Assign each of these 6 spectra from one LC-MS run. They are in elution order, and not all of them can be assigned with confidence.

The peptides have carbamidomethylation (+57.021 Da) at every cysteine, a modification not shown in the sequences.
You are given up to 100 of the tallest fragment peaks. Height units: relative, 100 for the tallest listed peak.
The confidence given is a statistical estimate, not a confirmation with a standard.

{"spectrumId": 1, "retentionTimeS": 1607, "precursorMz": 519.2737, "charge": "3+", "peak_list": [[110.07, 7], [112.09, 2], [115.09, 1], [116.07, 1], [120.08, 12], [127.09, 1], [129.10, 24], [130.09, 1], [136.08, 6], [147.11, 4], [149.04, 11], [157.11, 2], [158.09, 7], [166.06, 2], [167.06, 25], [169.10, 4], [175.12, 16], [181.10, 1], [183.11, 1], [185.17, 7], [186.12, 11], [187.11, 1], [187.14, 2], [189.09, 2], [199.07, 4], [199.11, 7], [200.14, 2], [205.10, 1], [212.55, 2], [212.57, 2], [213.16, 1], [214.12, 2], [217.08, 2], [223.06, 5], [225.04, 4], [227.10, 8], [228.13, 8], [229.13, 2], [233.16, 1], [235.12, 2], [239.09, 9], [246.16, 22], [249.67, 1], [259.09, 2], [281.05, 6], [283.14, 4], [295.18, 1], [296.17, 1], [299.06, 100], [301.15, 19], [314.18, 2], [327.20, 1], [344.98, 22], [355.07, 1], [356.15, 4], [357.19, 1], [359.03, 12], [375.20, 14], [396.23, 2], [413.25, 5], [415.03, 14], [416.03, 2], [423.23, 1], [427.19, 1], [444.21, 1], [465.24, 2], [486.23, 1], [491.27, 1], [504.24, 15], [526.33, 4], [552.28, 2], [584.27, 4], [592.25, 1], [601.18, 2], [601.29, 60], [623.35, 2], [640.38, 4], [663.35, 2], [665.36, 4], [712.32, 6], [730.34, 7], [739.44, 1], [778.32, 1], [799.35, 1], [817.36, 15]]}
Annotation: no ion series assigned
Top candidate: not identified

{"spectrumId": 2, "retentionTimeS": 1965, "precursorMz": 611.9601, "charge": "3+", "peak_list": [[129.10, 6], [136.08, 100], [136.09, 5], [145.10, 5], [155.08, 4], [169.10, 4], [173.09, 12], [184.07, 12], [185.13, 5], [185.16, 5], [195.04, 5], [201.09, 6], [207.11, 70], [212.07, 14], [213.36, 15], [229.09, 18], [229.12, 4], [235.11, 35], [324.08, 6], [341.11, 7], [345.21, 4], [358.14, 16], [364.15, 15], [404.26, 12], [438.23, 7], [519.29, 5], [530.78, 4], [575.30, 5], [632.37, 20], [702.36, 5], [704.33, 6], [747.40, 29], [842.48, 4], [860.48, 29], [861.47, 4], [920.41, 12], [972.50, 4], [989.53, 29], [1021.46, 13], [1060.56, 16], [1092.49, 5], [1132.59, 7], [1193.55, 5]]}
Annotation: y5 575.30, y6 704.33, y8 920.41, y9 1021.46, y10 1092.49, y11 1193.55, b2 229.09, b3 358.14, y1-H2O 129.10, b2-NH3 212.07, b3-NH3 341.11
Top candidate: NNEVLATATTDEFGH[+15.9949]AK - more likely than not, 70%

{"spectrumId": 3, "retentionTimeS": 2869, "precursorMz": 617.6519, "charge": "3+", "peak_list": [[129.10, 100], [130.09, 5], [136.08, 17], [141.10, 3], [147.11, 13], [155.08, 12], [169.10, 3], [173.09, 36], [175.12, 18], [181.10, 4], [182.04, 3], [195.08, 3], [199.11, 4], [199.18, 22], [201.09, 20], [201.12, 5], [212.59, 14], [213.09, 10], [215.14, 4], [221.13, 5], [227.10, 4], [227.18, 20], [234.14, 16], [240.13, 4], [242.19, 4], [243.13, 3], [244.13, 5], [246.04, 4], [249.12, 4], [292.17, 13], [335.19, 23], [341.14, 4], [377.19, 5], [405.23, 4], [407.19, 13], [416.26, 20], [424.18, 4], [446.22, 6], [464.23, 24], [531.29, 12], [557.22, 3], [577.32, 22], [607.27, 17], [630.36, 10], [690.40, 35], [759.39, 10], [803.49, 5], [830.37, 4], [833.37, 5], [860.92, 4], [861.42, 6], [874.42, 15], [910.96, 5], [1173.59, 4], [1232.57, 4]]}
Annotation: no ion series assigned
Top candidate: unidentified

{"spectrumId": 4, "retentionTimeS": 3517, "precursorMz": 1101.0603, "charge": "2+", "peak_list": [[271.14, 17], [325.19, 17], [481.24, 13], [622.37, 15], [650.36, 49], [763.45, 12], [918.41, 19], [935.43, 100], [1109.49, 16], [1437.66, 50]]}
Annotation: y4 481.24, y8 935.43, y10 1109.49, y14 1437.66, b7 650.36, b8 763.45, y8-NH3 918.41, b4-H2O 325.19, a7 622.37
Top candidate: ASLAIGHIGGTISSPPMENGYK at M+1 - about even, 60%

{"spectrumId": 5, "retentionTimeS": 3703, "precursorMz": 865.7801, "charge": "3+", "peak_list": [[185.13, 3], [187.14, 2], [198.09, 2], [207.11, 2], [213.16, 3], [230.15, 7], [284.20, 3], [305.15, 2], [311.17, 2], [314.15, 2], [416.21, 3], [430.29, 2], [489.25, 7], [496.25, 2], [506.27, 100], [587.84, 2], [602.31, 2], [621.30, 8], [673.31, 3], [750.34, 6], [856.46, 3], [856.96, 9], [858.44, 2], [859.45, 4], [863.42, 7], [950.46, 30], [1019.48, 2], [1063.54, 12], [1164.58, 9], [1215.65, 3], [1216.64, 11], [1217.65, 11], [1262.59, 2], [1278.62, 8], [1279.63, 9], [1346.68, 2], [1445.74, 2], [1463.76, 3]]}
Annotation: y4 506.27, y5 621.30, y6 750.34, y7 863.42, y8 950.46, y9 1063.54, y10 1164.58, y11 1278.62, b2 230.15, b4 416.21, b6 673.31, b9 1019.48, b11++ 602.31, y4-NH3 489.25, parent-H2O+++ 859.45, internal AI 185.13, y11 M+1 1279.63
Top candidate: TKADQEKM[+15.9949]AIALNTLSLEDPSFR at M+1 - highly likely, 95% / TKADQEKM[+15.9949]AIALN[+0.9840]TLSLEDPSFR - less likely, 5%
PTMs: oxidation on M8
Share of listed intensity explained: 75%
Residues whose order the peaks leave open: T1-K2, A3-D4, Q5-E6, K7-A9, I10-A11, P20-R23

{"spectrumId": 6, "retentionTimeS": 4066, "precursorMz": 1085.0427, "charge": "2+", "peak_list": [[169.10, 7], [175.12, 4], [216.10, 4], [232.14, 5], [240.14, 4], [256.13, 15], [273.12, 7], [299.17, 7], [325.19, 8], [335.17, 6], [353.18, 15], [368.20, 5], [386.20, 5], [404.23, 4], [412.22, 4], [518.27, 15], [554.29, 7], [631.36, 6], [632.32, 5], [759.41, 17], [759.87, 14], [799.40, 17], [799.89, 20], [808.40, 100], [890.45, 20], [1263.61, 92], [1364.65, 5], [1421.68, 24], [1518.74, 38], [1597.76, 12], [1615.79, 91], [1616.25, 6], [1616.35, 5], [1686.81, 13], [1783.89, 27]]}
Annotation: no ion series assigned
Top candidate: no confident match

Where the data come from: The material is from Hyphomicrobium sp. MC8b. Cell pellets lysed in LDS buffer with bead beating; short SDS-PAGE, single gel band in-gel trypsin digestion; nanoLC C18 90-min gradient on Q Exactive HF, Top20 data-dependent HCD, label-free quantification. The sample: strain: MC8b; material: cells; medium: mineral minimal medium; time: exponential phase; genome: PRJEB40967. The enzyme used for digestion was trypsin. Instrument: Q Exactive HF.